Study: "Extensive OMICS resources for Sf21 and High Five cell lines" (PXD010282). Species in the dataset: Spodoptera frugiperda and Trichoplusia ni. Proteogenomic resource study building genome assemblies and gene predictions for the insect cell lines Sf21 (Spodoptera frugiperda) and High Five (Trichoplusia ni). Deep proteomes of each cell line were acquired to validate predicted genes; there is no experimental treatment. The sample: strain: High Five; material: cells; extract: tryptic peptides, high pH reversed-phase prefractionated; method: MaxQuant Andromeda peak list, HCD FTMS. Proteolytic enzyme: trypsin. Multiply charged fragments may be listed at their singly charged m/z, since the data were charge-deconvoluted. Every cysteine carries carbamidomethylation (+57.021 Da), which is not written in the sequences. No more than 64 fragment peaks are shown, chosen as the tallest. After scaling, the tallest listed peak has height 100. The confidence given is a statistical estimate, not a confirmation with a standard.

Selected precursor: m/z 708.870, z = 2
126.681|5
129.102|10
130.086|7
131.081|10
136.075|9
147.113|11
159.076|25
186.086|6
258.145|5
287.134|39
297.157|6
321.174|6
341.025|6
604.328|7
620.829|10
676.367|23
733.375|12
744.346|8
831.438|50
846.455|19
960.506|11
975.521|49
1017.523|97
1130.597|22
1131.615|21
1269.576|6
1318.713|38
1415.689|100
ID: SAQIGNLESELQK
Match confidence: 99%
Next best: none close
PTMs: none
Elemental formula: C59H101N17O23
Intensity explained: 46%
Backbone bonds with an ion: 8 of 12
Protein match: Golgin subfamily A member 4-like isoform X1 (LOC113492689, A0A7E5VCV9)
Protein's organism: Trichoplusia ni
Observed mass: 1415.725 Da
Order not fixed by the main ion series: S1-A2, S9-Q12
Ions assigned:
m/z 129.102: y1-H2O
m/z 130.086: y1-NH3
m/z 131.081: a2
m/z 147.113: y1
m/z 159.076: b2
m/z 258.145: y2-NH3
m/z 287.134: b3
m/z 604.328: y5
m/z 620.829: y11-H2O++
m/z 733.375: y6
m/z 846.455: y7
m/z 960.506: y8
m/z 1017.523: y9
m/z 1130.597: y10